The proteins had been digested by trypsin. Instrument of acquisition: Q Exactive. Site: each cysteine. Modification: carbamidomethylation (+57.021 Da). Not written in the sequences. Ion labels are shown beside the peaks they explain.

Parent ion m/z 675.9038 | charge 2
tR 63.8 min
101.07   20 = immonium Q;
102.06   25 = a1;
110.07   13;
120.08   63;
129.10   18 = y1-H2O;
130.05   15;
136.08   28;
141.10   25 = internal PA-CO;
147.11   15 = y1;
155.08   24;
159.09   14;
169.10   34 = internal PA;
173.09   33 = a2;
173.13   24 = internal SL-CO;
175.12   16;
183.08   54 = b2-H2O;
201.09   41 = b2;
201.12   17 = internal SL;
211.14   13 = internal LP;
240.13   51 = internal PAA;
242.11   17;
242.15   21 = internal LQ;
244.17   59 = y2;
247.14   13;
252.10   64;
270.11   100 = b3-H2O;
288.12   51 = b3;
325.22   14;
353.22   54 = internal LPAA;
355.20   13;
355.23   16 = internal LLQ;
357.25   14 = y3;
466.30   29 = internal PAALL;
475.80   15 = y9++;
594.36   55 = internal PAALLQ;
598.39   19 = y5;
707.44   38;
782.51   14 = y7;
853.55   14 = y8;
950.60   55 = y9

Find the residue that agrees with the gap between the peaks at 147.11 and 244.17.
The spacing comes out at 97.06. That corresponds to proline (P), residue mass 97.05.

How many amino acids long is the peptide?
13 residues in total.

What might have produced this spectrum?
  EASLPAALLQLPK - 0.99

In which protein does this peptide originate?
DUF3038 domain-containing protein (Synpcc7942_2455, Q31KD4), residues 18 to 30.

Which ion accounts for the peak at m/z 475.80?
The peak at m/z 475.80 is assigned to y9++, which represents the last 9 residues (PAALLQLPK), charge 2+.